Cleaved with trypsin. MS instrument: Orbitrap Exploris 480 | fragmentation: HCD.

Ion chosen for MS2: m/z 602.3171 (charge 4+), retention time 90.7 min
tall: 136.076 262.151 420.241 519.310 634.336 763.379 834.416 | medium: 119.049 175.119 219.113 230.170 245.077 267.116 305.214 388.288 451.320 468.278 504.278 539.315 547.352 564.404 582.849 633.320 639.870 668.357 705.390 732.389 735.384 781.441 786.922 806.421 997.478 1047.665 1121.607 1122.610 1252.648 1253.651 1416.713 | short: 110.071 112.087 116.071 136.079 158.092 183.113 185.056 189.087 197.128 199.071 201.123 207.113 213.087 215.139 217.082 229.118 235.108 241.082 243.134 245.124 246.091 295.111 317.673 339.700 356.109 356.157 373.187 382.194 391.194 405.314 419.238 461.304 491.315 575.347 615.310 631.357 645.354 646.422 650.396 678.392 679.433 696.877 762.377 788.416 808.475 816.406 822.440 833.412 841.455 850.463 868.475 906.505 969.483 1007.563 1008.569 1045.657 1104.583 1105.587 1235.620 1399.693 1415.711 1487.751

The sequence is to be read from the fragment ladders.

Since the precursor at m/z 602.3171 has charge 4+, its neutral mass is 2405.239 Da.

Starting from water plus a proton (19.018), the y series reads from the C-terminus:
y1 175.119: +156.101 = R
y2 262.151: +87.032 = S
y3 391.194: +129.043 = E
y4 504.278: +113.084 = L/I
y5 633.320: +129.042 = E
y6 732.389: +99.069 = V
How far from the last y ion to MH+? 1673.86 = an unresolved gap

b series, read from the N-terminus, starting from a proton (1.007):
b1 420.241: +419.234 = D with the terminal +304.21
b2 519.310: +99.069 = V
b3 634.336: +115.026 = D
b4 763.379: +129.043 = E
b5 834.416: +71.037 = A
b6 997.478: +163.062 = Y

The complement of y 732.389 lies 677.39 from b 997.478: an unresolved gap

Reading, N- to C-terminus: [+304.2071]-DVDEAY[gap 677.39]VELESR (unresolved stretches are given as masses). L stands for leucine or isoleucine, which have the same mass.

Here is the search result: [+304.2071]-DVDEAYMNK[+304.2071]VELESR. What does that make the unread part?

677.39: MNK[+304.2071], 677.386 by calculation
Total: 2405.239 Da calculated, 2405.239 Da from the precursor.

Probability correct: 0.99
What each peak is: {"175.119": "y_1", "262.151": "y_2", "391.194": "y_3", "504.278": "y_4", "633.320": "y_5", "732.389": "y_6", "582.849": "y_7^2", "639.870": "y_8^2", "705.390": "y_9^2", "786.922": "y_10^2", "822.440": "y_11^2", "420.241": "b_1", "519.310": "b_2", "634.336": "b_3", "763.379": "b_4", "834.416": "b_5", "997.478": "b_6", "158.092": "y_1-NH3", "245.124": "y_2-NH3", "373.187": "y_3-H2O", "615.310": "y_5-H2O", "631.357": "y_8-NH3^2", "696.877": "y_9-NH3^2", "816.406": "b_5-H2O", "491.315": "a_2", "735.384": "a_4", "806.421": "a_5", "969.483": "a_6", "189.087": "int ES-CO", "199.071": "int ES-H2O", "201.123": "int VE-CO", "207.113": "int AY-CO", "215.139": "int EL-CO", "217.082": "int ES", "229.118": "int VE", "235.108": "int AY", "243.134": "int EL", "245.077": "int DE", "246.091": "int MN", "267.116": "int YM-CO", "295.111": "int YM", "547.352": "int NK[+304.2071]", "646.422": "int NK[+304.2071]V", "678.392": "int MNK[+304.2071]", "841.455": "int YMNK[+304.2071]", "112.087": "imm R-NH3", "136.076": "imm Y", "305.214": "cleaved tag"}
Probable second peptide in the scan: [+304.2071]-YAELSEEDLK[+304.2071]/3 at m/z 602.33, with y_1 451.320, b_2 539.315, y_2 564.404, b_3 668.357, y_3 679.433, b_4 781.441, y_4 808.475, b_5 868.475